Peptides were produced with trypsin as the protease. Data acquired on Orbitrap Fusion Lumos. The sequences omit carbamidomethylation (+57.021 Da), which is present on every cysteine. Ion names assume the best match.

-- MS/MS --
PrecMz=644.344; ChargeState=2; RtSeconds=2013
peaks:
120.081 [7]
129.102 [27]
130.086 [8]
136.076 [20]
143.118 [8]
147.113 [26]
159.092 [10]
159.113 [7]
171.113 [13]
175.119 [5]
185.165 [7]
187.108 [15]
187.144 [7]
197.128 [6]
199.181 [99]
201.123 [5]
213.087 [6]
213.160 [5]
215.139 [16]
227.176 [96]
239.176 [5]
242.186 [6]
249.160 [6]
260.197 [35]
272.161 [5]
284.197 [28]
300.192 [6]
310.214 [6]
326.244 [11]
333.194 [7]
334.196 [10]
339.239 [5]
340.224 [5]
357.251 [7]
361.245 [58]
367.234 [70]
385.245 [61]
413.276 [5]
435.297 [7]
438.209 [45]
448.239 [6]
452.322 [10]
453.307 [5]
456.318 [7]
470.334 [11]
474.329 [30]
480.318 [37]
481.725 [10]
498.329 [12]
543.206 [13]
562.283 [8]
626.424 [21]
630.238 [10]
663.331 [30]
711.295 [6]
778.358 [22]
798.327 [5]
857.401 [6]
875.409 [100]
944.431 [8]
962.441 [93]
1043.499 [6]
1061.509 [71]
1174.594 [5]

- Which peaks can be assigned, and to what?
  147.113 [y1 +K]; 448.239 [y4 +DSV]; 562.283 [y5 +N]; 663.331 [y6 +T]; 778.358 [y7 +D]; 875.409 [y8 +P]; 438.209 [y8++]; 962.441 [y9 +S]; 481.725 [y9++]; 1061.509 [y10 +V]; 1174.594 [y11 +L]; 227.176 [b2 +LL]; 326.244 [b3 +V]; 413.276 [b4 +S]; 129.102 [y1-H2O]; 130.086 [y1-NH3]; 857.401 [y8-H2O]; 944.431 [y9-H2O]; 1043.499 [y10-H2O]; 199.181 [a2]; 159.113 [int. VS-CO]; 185.165 [int. LV-CO]; 187.108 [int. VS]; 213.087 [int. PD]; 213.160 [int. LV]; 300.192 [int. LVS]; 543.206 [int. PDTND]; 630.238 [int. PDTNDS]

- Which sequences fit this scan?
  LLVSPDTNDSVK
Posterior probability: 0.99
Also possible: n/a

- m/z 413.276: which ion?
  The ion observed at m/z 413.276 is b4. It represents the first 4 residues (LLVS), charge 1+.

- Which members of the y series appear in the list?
  y1, y4, y5, y6, y7, y8, y9, y10 and y11.

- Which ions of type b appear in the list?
  b2, b3 and b4.